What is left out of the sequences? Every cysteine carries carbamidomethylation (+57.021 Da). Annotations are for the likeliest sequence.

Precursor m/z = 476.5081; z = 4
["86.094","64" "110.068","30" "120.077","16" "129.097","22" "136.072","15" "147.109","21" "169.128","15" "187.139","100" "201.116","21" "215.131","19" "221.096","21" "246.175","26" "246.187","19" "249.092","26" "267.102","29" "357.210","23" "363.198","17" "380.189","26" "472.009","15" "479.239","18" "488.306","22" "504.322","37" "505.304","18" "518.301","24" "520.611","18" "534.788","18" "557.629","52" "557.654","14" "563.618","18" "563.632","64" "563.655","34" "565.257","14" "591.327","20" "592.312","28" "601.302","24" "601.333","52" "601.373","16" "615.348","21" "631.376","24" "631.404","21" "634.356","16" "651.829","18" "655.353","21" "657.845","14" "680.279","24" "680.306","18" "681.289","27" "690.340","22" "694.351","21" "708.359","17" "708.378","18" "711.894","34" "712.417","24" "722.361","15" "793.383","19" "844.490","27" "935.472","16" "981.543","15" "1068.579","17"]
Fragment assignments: 86.094 imm L/I, 110.068 imm H, 357.210 y3-H2O, 380.189 int LEH, 472.009 prec-H2O^4+, 488.306 y4, 534.788 y9^2+, 563.632 y14^3+, 591.327 y10^2+, 601.333 y15^3+, 651.829 b11^2+, 655.353 y11^2+, 708.359 b12^2+, 711.894 y12^2+, 712.417 y6-NH3, 844.490 y7, 981.543 y8, 1068.579 y9
Call: TLEHLQLSHDQLLEVK - near certain, 99%
Modifications: none; Molecular formula: C84H139N23O27; Calculated monoisotopic mass: 1902.0211 Da; Mass error: -9.3 ppm; Share of listed intensity explained: 35%; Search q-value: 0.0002; Protein's organism: Homo sapiens

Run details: Origin (species): Homo sapiens. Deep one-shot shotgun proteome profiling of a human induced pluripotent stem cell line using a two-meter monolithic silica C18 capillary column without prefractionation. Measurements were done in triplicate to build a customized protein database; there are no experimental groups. Recorded for this sample: strain: induced pluripotent stem cell line 606A1, passage 46; material: cell lysate. The protein sample was treated with trypsin for digestion. For these measurements the instrument was TripleTOF 5600.